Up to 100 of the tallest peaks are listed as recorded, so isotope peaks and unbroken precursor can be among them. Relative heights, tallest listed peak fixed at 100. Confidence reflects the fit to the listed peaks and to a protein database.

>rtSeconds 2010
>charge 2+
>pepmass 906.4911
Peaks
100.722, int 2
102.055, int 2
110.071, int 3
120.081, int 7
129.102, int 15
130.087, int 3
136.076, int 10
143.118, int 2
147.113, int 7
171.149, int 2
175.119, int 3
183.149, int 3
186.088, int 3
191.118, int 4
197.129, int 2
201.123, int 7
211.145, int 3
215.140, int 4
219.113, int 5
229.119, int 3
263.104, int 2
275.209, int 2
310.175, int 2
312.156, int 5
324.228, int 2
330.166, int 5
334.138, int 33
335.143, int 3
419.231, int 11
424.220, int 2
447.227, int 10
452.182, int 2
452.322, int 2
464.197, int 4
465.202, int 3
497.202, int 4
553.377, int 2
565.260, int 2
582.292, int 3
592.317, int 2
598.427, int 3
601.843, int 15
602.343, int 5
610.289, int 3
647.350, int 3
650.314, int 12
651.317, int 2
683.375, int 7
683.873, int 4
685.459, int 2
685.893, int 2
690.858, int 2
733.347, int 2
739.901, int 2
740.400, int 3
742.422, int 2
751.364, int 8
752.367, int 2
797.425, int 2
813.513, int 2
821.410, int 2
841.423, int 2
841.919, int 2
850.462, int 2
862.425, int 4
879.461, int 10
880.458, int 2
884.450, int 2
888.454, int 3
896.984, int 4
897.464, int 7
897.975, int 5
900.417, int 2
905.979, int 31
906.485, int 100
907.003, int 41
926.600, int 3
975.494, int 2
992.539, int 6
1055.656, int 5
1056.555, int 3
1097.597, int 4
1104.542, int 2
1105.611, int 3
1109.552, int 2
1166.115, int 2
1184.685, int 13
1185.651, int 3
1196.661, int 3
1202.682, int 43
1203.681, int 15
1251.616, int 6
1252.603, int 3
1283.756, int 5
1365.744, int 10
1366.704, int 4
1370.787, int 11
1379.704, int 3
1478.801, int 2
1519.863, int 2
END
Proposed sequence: AFDIYPLIKTPENYK (very strong, 99%)
Monoisotopic mass: 1810.9505 Da | Error: +9.4 ppm | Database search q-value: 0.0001 | Protein match: Uncharacterized protein (MMP0814, Q6LZ15) | Residues: 199-213 | Precursor neutral mass: 1810.968 Da | Stretches of unproven order: A1-F2, P6-L7, P11-E12
Interpreted peaks: E immonium (102.055), F immonium (120.081), y1-18 (129.102), y1-17 (130.087), Y immonium (136.076), y1 (147.113), int PL-28 (183.149), a2 (191.118), int DI-28 (201.123), int PL (211.145), b2 (219.113), int DI (229.119), int FD (263.104), y2 (310.175), int PLI (324.228), b3 (334.138), b3 iso1 (335.143), a4 (419.231), y3 (424.220), b4 (447.227), int PLIK (452.322), a5 (582.292), y10(2+) (601.843), y10(2+) iso1 (602.343), b5 (610.289), y5 (650.314), y5 iso1 (651.317), y11(2+) (683.375), y11(2+) iso1 (683.873), y6-18 (733.347), y6 (751.364), y6 iso1 (752.367), y13(2+) (797.425), y7-17 (862.425), y7 (879.461), y7 iso1 (880.458), precursor(2+) (906.485), y8 (992.539), y10-17 (1185.651), y10 (1202.682), y10 iso1 (1203.681), y11 (1365.744)

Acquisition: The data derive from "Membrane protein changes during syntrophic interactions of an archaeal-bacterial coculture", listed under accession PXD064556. Species listed for the study: Nitratidesulfovibrio vulgaris str. Hildenborough and Methanococcus maripaludis S2. Sample details: treatment: monoculture; material: whole cells; medium: CCMA medium, anaerobic, 37 °C; time: stationary phase. Peptides were generated by digestion with trypsin. The spectra come from Orbitrap Exploris 480, and fragmentation was by HCD.